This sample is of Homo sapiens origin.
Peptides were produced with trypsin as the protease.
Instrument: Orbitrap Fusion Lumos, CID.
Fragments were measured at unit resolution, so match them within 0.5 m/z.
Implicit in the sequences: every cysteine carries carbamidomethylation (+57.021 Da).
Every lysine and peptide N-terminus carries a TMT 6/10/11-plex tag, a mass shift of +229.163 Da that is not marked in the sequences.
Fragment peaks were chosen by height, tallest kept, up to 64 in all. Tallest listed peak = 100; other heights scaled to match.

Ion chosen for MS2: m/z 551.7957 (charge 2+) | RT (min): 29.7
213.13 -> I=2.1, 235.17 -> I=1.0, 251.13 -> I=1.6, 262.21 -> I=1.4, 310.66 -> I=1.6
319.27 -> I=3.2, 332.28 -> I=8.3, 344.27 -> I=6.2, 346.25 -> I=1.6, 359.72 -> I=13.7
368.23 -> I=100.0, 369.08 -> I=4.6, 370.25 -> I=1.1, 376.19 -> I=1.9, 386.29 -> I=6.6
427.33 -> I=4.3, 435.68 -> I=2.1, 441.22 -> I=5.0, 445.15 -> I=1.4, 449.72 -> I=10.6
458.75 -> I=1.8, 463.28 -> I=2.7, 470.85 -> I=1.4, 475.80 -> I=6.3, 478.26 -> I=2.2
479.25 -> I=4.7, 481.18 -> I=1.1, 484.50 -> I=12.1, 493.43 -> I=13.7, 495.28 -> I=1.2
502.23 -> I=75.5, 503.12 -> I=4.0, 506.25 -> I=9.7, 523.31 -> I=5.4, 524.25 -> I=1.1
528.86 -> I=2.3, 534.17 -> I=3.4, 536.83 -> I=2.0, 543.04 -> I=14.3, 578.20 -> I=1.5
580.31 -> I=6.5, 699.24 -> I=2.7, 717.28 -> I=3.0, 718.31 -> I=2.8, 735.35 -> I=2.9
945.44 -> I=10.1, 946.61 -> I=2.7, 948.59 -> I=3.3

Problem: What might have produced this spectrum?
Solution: RHPDYSV [95%]

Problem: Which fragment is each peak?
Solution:
- y3, 368.23
- parent-H2O++, 543.04
- b6++, 493.43
- b5++, 449.72
- b2-NH3, 506.25
- b1, 386.29
- y5, 580.31
- b2, 523.31
- y3 iso1, 369.08
- y6, 717.28
- b4, 735.35
- y6-H2O, 699.24
- a2, 495.28
- b2 iso1, 524.25